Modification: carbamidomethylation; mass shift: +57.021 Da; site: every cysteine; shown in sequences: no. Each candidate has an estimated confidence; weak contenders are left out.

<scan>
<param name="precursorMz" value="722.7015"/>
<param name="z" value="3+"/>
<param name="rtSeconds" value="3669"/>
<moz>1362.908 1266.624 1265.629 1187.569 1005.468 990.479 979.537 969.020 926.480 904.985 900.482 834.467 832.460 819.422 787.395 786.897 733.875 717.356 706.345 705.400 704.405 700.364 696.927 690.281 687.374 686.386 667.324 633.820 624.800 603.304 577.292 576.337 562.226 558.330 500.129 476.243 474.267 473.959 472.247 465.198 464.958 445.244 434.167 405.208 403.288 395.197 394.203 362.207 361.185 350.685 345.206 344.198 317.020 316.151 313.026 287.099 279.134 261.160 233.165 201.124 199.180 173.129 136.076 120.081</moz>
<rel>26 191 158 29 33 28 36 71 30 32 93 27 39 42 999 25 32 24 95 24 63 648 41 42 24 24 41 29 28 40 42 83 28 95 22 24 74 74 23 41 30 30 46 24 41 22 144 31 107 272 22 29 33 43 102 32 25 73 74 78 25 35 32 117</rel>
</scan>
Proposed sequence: FLTTLQQFGNDISPEIGER as its M+1 isotope [90%]
Modifications: none; Chemical formula: C96H149N25O32; Theoretical neutral mass: 2164.0800 Da; From protein: Protein CBFA2T1 (RUNX1T1, Q06455); Species: Homo sapiens; Stretches of unproven order: F1-L2, T4-L5, G9-D11, G17-R19
Fragment assignments: {"361.185": "y(3)", "474.267": "y(4)", "603.304": "y(5)", "700.364": "y(6)", "350.685": "y(6)++", "787.395": "y(7)", "394.203": "y(7)++", "900.482": "y(8)", "667.324": "y(12)++", "261.160": "b(2)", "362.207": "b(3)", "576.337": "b(5)", "704.405": "b(6)", "832.460": "b(7)", "979.537": "b(8)", "1265.629": "b(11)", "344.198": "b(3)-H2O", "445.244": "b(4)-H2O", "558.330": "b(5)-H2O", "686.386": "b(6)-H2O", "687.374": "b(6)-NH3", "233.165": "a(2)", "173.129": "int. IS-CO", "201.124": "int. IS", "287.099": "int. GND", "316.151": "int. DIS", "434.167": "int. FGND", "120.081": "imm(F)", "1266.624": "b(11) M+1"}

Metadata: Material from Homo sapiens was analysed. Proteins were digested with trypsin. The fragments were produced by HCD.